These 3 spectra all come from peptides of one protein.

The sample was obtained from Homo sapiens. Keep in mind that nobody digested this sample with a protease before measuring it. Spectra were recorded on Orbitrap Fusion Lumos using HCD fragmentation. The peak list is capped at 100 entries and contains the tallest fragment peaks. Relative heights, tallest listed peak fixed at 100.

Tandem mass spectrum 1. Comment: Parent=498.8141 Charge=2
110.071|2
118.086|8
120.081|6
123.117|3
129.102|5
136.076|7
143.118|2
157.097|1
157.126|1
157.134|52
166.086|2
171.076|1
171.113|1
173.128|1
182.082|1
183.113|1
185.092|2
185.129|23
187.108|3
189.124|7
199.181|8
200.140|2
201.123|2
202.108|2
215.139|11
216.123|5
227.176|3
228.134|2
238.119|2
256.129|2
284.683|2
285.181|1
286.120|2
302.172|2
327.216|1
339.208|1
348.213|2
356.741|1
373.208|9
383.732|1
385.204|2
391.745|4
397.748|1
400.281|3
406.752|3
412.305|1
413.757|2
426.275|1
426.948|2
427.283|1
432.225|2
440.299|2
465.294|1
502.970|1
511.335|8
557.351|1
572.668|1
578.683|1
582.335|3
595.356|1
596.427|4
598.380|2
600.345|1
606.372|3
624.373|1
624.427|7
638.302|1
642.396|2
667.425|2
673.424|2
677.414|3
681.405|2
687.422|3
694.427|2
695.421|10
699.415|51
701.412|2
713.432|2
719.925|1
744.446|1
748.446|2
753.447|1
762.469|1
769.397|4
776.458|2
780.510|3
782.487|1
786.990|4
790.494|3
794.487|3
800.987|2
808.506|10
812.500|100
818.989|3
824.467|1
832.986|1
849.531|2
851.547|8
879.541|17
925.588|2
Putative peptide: ALLGRIPSAV
Estimated confidence: confident
Marked peaks:
| m/z | ion |
|---|---|
| 118.086 | y1 |
| 189.124 | y2 |
| 373.208 | y4 |
| 642.396 | y6 |
| 699.415 | y7 |
| 812.500 | y8 |
| 406.752 | y8^2 |
| 925.588 | y9 |
| 185.129 | b2 |
| 511.335 | b5 |
| 808.506 | b8 |
| 879.541 | b9 |
| 171.113 | y2-H2O |
| 681.405 | y7-H2O |
| 794.487 | y8-H2O |
| 397.748 | y8-H2O^2 |
| 790.494 | b8-H2O |
| 157.134 | a2 |
| 780.510 | a8 |
| 851.547 | a9 |
| 157.097 | int(PS-CO) |
| 185.092 | int(PS) |
| 199.181 | int(LL-CO) |
| 227.176 | int(LL) |
| 238.119 | int(PSA-H2O) |
| 256.129 | int(PSA) |
| 327.216 | int(LGR) |
| 440.299 | int(LLGR) |

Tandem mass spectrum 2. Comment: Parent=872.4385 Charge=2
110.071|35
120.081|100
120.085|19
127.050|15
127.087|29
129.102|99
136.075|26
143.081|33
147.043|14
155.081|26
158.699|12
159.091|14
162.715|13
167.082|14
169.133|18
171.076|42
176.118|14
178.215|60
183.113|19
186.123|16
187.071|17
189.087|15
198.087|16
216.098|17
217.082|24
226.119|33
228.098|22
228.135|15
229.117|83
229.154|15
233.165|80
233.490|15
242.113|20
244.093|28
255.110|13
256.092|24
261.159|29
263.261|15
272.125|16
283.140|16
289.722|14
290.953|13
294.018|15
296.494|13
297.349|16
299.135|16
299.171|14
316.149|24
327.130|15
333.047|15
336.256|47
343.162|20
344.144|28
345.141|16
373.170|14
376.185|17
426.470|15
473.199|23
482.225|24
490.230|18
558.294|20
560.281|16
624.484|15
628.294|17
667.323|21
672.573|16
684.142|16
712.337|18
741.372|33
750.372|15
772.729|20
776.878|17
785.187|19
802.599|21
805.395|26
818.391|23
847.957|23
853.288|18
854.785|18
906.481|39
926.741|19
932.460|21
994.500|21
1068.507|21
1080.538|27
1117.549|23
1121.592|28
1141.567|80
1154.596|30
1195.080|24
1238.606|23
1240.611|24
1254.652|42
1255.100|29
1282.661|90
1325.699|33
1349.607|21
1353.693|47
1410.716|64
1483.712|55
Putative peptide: FIDNIFRFTQAGSEV
Estimated confidence: confident
Marked peaks:
| m/z | ion |
|---|---|
| 994.500 | y9 |
| 1141.567 | y10 |
| 1254.652 | y11 |
| 1483.712 | y13 |
| 261.159 | b2 |
| 376.185 | b3 |
| 490.230 | b4 |
| 750.372 | b6 |
| 906.481 | b7 |
| 1154.596 | b9 |
| 1282.661 | b10 |
| 1353.693 | b11 |
| 1410.716 | b12 |
| 229.117 | y2-H2O |
| 316.149 | y3-H2O |
| 373.170 | y4-H2O |
| 473.199 | b4-NH3 |
| 805.395 | b14-NH3^2 |
| 233.165 | a2 |
| 1325.699 | a11 |
| 198.087 | int(AGS-H2O) |
| 216.098 | int(AGS) |
| 343.162 | int(IDN) |
| 345.141 | int(AGSE) |
| 120.081 | imm(F) |

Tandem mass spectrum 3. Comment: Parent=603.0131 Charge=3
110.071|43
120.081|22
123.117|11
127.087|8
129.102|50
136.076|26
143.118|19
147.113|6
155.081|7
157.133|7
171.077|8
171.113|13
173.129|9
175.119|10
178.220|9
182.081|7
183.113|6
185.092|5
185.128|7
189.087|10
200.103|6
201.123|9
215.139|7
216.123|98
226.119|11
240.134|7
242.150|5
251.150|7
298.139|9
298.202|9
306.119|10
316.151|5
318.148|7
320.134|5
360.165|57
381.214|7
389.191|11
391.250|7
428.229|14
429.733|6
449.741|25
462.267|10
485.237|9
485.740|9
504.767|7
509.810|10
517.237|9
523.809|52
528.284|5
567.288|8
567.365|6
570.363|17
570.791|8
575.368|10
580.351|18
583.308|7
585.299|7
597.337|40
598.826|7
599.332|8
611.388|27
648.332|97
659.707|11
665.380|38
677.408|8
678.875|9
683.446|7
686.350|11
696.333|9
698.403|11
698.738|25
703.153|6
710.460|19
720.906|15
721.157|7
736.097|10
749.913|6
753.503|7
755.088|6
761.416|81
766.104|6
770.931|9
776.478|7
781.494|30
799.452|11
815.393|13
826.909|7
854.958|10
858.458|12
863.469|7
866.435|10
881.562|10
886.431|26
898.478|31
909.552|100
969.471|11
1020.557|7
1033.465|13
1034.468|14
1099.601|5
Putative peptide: RLVLEVAQHLGESTVR
Estimated confidence: confident
Marked peaks:
| m/z | ion |
|---|---|
| 175.119 | y1 |
| 462.267 | y4 |
| 648.332 | y6 |
| 761.416 | y7 |
| 381.214 | y7^2 |
| 898.478 | y8 |
| 449.741 | y8^2 |
| 598.826 | y11^2 |
| 611.388 | b5 |
| 710.460 | b6 |
| 781.494 | b7 |
| 391.250 | b7^2 |
| 909.552 | b8 |
| 523.809 | b9^2 |
| 580.351 | b10^2 |
| 504.767 | y9-H2O^2 |
| 127.087 | b2-NH3^2 |
| 753.503 | a7 |
| 881.562 | a8 |
| 597.337 | precursor-NH3^3 |
| 110.071 | imm(H) |
| 599.332 | y11^2 13C |

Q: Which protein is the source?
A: ATP synthase F(1) complex subunit beta, mitochondrial (ATP5F1B, P06576).

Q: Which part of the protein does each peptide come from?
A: RLVLEVAQHLGESTVR (94-109), FIDNIFRFTQAGSEV (304-318), ALLGRIPSAV (320-329).

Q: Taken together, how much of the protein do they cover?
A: That is 41 of 529 residues, so 8%.